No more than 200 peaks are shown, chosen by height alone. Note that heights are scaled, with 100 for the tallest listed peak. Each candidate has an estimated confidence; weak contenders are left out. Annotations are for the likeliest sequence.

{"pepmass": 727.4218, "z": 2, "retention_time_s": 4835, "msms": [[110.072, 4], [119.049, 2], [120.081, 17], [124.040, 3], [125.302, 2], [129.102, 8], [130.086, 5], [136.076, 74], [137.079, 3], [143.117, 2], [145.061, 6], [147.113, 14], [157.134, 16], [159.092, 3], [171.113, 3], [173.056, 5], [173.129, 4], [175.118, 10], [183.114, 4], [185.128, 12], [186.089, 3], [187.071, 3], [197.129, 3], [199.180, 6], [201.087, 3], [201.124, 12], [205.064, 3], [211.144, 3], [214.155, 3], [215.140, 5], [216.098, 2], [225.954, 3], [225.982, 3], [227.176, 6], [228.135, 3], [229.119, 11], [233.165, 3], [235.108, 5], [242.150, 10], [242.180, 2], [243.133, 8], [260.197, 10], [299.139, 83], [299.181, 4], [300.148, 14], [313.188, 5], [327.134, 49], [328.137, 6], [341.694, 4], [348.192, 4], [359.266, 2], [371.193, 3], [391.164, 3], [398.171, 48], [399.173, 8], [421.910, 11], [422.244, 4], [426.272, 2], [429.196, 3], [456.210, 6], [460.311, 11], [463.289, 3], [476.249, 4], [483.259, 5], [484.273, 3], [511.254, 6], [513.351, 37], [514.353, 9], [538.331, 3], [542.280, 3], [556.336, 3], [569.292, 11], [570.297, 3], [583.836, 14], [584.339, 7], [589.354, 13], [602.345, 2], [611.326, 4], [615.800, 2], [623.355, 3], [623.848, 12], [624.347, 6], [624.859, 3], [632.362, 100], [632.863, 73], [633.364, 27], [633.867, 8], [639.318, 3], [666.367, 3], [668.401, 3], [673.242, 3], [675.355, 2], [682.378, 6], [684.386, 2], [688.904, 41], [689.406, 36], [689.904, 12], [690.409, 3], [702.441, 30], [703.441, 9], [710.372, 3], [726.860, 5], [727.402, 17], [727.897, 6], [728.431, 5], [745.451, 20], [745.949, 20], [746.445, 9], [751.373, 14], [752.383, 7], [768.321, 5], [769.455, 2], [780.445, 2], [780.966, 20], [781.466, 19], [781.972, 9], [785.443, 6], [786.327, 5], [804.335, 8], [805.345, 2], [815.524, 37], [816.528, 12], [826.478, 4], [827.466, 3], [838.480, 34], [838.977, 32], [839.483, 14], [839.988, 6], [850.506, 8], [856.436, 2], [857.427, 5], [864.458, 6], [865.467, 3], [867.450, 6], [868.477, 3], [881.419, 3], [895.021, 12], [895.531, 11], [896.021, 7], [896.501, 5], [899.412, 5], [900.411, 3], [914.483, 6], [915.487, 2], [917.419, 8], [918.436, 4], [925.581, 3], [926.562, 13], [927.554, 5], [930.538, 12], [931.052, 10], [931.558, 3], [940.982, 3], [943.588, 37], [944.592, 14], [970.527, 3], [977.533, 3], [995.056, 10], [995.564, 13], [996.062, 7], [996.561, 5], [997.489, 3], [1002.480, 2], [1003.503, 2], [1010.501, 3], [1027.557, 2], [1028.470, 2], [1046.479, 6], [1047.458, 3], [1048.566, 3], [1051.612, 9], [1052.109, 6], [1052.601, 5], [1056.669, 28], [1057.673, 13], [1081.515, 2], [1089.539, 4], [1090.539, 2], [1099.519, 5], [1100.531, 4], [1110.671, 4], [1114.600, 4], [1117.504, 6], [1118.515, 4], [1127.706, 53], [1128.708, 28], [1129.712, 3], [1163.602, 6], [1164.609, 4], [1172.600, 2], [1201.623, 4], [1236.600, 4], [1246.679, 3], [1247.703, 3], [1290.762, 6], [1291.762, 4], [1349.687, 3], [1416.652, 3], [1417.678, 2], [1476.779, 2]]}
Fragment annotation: 299.14: a2; 136.08: imm. Y; 1127.71: y10; 327.13: b2; 398.17: b3; 943.59: y8; 815.52: y7; 702.44: y6; 1056.67: y9; 1128.71: y10 iso1; 157.13: AL-CO internal; 147.11: y1; 944.59: y8 iso1; 1057.67: y9 iso1; 926.56: y8-NH3; 589.35: y5; 816.53: y7 iso1; 201.12: TV internal; 185.13: AL internal; 460.31: y4; 260.20: y2; 242.15: LQ internal; 703.44: y6 iso1; 243.13: LE internal; 399.17: b3 iso1; 129.10: y1-H2O; 328.14: b2 iso1; 227.18: IL internal; 1290.76: y11; 199.18: IL-CO internal; 511.25: b4; 235.11: YA internal; 313.19: ALQ internal; 215.14: LE-CO internal; 483.26: a4; 130.09: y1-NH3; 1291.76: y11 iso1; 476.25: YALQ internal; 1110.67: y10-NH3; 183.11: TV-H2O internal; 348.19: YAL internal; 173.13: TV-CO internal; 137.08: imm. Y iso1; 639.32: b5; 925.58: y8-H2O; 1129.71: y10 iso2; 214.16: LQ-CO internal; 463.29: y8-H2O++; 426.27: ALQI internal; 359.27: y3
Match: YYALQILETVIK
Confidence in the match: firm
Mods: none
Calculated mass: 1452.8228 Da
Precursor error: +4.3 ppm
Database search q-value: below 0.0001
Neutral mass: 1452.829 Da
Order not fixed by the main ion series: none

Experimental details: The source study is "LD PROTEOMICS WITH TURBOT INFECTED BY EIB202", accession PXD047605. Source organism: Scophthalmus maximus. Sample conditions: material: liver lipid droplets; time: 48 hours post-injection; treatment: PBS injection (control). The protease used was trypsin. MS instrument: Q Exactive HF | fragmentation: HCD.